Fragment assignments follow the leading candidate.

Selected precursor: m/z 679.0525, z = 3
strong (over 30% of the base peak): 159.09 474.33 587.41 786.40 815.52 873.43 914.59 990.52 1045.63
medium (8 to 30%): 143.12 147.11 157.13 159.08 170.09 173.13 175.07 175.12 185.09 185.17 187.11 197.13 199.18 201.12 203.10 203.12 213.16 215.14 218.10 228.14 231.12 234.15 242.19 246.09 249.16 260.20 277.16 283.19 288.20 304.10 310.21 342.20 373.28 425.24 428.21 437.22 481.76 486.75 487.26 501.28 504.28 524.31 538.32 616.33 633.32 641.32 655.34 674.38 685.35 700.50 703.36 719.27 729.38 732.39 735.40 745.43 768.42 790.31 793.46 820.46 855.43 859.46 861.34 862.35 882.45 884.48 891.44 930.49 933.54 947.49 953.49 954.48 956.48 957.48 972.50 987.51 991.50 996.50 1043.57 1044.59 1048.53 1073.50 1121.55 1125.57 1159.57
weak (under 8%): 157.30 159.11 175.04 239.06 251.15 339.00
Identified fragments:
147.11 → y1 +K
260.20 → y2 +L
373.28 → y3 +I
474.33 → y4 +T
587.41 → y5 +I
700.50 → y6 +I
815.52 → y7 +D
914.59 → y8 +V
1045.63 → y9 +M
175.07 → b2 +SS
616.33 → b6
703.36 → b7 +S
891.44 → b9 +TS
990.52 → b10 +V
1121.55 → b11 +M
242.19 → y2-H2O
685.35 → b7-H2O
786.40 → b8-H2O
873.43 → b9-H2O
437.22 → b9-H2O(2+)
972.50 → b10-H2O
486.75 → b10-H2O(2+)
342.20 → int DII
Matches: {"SSIKAESTSVMVDIITILK": "99%"}
PTMs: none
Elemental formula: C89H159N21O30S
Monoisotopic mass: 2034.1282 Da
Mass error: +3.6 ppm
Explained intensity: 38%
Cleavages seen: 13 of 18
Observed mass: 2034.136 Da

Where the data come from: The sample originates from Maribacter sp. MAR_2009_72. The study asks how particle-associated Maribacter strains degrade laminarin without a canonical polysaccharide utilization locus. Maribacter sp. MAR_2009_72 was grown on limiting casamino acids alone or with added laminarin, glucose or galactose, in triplicate cultures, and whole-cell proteomes were compared. The sample: strain: MAR_2009_72 (DSM 29384); material: cells; medium: HaHa_100V with 0.3 g/L casamino acids; treatment: galactose; dose: 2 g/L; time: harvest at OD600 0.25. Proteolytic enzyme: trypsin. The instrument in this experiment was Q Exactive HF; ions were fragmented by HCD.